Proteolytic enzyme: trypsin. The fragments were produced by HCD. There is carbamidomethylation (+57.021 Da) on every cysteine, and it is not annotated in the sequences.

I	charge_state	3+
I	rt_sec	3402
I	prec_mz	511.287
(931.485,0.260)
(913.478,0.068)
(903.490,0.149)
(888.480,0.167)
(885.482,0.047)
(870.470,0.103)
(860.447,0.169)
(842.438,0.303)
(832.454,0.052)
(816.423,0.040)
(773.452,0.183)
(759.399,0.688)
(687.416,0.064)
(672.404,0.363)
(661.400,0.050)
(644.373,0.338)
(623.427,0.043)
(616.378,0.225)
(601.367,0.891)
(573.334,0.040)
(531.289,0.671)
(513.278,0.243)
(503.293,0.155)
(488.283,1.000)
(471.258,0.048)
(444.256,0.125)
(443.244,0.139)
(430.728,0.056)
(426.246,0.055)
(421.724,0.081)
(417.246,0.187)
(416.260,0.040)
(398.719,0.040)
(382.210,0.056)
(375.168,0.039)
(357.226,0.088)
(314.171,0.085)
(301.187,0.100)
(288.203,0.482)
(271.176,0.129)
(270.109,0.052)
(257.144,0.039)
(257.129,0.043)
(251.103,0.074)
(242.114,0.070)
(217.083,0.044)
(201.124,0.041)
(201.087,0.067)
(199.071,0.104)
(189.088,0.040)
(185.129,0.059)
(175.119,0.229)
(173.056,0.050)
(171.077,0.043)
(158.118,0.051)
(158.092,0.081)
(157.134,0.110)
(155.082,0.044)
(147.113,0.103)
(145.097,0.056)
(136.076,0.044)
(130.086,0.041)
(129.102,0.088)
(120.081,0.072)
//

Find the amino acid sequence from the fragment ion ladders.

Precursor m/z 511.287 at 3+ works out to 1530.839 Da neutral mass.

From a start of water plus a proton (19.018), the y ions read from the C-terminal end:
y1 175.119: +156.101 = R
y2 288.203: +113.084 = L/I
y3 417.246: +129.043 = E
y4 488.283: +71.037 = A
y5 601.367: +113.084 = L/I
y6 672.404: +71.037 = A
y7 773.452: +101.048 = T
y8 888.480: +115.028 = D
Between the last y ion and the whole peptide (MH+): 643.37 = a gap, left open

We read the b series from the N-terminus, starting from a proton (1.007):
b(n) 357.226: +356.219 = a gap, left open
b(n) 444.256: +87.030 = S
b(n) 531.289: +87.033 = S
b(n) 644.373: +113.084 = L/I
b(n) 759.399: +115.026 = D
b(n) 860.447: +101.048 = T
b(n) 931.485: +71.038 = A

Putting the steps together: [356.219 Da]SSLDTALAELR. This is not a full sequence. Leu and Ile weigh the same, so both are written L.

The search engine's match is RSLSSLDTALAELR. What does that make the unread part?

356.219: RSL, 356.217 by calculation
The whole peptide comes to 1530.837 Da, against 1530.839 measured.

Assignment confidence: 99%
Explained peaks:
internal AL-CO: 157.134
y1-NH3+: 158.092
y1+: 175.119
internal AL: 185.129
internal DT-CO: 189.088
internal DT-H2O: 199.071
internal AE: 201.087
internal SL: 201.124
internal DT: 217.083
b5-H2O++: 257.144
y2-NH3+: 271.176
y2+: 288.203
y5++: 301.187
internal LAE: 314.171
b3+: 357.226
a4+: 416.260
y3+: 417.246
b8-H2O++: 421.724
b4-H2O+: 426.246
b8++: 430.728
b4+: 444.256
y4-NH3+: 471.258
y4+: 488.283
a5+: 503.293
b5-H2O+: 513.278
b5+: 531.289
y5+: 601.367
a6+: 616.378
b6+: 644.373
y6+: 672.404
b7+: 759.399
y7+: 773.452
a8+: 832.454
b8-H2O+: 842.438
b8+: 860.447
y8-H2O+: 870.470
y8+: 888.480
a9+: 903.490
b9-H2O+: 913.478
b9+: 931.485